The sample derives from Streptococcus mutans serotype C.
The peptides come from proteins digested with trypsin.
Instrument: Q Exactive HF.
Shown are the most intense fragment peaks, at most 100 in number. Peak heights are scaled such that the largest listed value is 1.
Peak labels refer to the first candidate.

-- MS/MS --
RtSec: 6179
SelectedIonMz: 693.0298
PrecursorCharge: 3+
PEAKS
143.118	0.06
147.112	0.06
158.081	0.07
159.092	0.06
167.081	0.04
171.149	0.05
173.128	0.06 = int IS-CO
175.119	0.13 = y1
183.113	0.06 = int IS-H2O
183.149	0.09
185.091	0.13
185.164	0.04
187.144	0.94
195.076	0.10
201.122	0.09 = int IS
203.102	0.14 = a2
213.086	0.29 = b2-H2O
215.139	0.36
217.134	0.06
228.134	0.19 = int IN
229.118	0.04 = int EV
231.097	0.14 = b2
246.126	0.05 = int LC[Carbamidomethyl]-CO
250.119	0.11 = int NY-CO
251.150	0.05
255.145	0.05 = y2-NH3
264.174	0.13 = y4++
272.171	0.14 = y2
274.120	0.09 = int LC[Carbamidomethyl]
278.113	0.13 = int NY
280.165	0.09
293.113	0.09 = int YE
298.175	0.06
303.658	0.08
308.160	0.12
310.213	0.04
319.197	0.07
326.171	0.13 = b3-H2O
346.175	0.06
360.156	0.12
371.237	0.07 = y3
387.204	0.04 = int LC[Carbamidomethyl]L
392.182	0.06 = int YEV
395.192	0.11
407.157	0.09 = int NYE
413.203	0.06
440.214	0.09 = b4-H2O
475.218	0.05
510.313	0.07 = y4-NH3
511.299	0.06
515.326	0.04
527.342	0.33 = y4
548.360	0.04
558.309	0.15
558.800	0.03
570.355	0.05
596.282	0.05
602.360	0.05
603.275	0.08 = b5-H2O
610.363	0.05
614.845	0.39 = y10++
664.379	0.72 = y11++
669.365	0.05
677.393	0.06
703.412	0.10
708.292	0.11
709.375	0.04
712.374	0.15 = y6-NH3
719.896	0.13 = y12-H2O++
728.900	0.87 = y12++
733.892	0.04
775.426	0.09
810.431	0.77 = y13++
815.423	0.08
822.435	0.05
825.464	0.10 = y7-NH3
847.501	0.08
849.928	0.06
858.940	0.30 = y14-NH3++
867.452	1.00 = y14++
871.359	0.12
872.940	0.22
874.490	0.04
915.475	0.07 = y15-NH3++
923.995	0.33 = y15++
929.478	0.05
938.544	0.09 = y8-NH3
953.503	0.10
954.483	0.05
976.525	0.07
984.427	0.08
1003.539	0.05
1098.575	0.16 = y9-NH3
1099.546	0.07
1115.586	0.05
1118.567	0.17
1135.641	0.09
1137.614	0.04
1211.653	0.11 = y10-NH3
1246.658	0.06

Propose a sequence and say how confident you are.
  ETINYEVLC[Carbamidomethyl]LISDRVPR (near certain)
Likely also present: TLAPFDVHLITVNVKDEVSQQLTAK (4+), giving y1 147.112, b2 215.139, y3 319.197, y7 775.426, y9 1003.539, y10 1118.567, y11 1246.658